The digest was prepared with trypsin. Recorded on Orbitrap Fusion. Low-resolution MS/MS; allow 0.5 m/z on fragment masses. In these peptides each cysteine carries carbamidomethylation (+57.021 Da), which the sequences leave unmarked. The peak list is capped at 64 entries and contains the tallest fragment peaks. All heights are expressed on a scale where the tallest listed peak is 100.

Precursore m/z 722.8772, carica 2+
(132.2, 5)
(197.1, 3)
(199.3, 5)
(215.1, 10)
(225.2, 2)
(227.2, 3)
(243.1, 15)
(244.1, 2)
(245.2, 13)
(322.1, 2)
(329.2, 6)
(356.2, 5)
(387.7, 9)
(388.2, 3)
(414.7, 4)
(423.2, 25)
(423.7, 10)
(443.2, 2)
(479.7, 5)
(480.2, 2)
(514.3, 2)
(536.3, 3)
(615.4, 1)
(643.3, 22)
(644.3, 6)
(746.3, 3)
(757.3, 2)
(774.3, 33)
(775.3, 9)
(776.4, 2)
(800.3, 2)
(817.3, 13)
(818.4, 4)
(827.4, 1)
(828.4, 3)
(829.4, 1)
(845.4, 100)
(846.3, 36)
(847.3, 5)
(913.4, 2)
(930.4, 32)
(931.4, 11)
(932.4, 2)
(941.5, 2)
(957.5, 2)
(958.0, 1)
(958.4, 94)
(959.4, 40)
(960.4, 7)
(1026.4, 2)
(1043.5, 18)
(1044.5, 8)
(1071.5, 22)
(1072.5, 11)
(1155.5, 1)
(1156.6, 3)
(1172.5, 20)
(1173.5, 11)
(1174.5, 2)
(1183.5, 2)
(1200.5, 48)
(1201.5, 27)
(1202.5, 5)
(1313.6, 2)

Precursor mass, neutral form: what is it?
Evaluating 2 × (m/z − 1.00728) gives 1443.740 Da.

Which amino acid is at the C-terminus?
L/I = leucine or isoleucine.

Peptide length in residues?
13 amino acid residues.

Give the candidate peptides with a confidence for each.
RGDNAEMAIIELI
Probability correct: 99%
Other candidates: nothing close

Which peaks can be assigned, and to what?
- y1, 132.2
- b2-NH3, 197.1
- y2-H2O, 227.2
- y2, 245.2
- b6++, 322.1
- b3, 329.2
- y3-H2O, 356.2
- b7++, 387.7
- b8++, 423.2
- b4, 443.2
- b9++, 479.7
- b5, 514.3
- b10++, 536.3
- b6, 643.3
- b6 13C, 644.3
- a7, 746.3
- b7, 774.3
- b7 13C, 775.3
- a8, 817.3
- b8-NH3, 828.4
- b8-NH3 13C, 829.4
- b8, 845.4
- b8 13C, 846.3
- y8-H2O, 913.4
- a9, 930.4
- b9-NH3, 941.5
- b9, 958.4
- b9 13C, 959.4
- a10, 1043.5
- b10, 1071.5
- b10 13C, 1072.5
- a11, 1172.5
- b11-NH3, 1183.5
- b11, 1200.5
- b11 13C, 1201.5
- b12, 1313.6

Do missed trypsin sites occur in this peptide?
The peptide has 1, after R1.

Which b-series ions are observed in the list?
b3, b4, b5, b6, b7, b8, b9, b10, b11 and b12.

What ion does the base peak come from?
The annotation at m/z 845.4 is b8, which stands for the first 8 residues (RGDNAEMA), charge 1+.

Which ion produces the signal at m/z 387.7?
m/z 387.7 corresponds to b7++, i.e. the first 7 residues (RGDNAEM), charge 2+.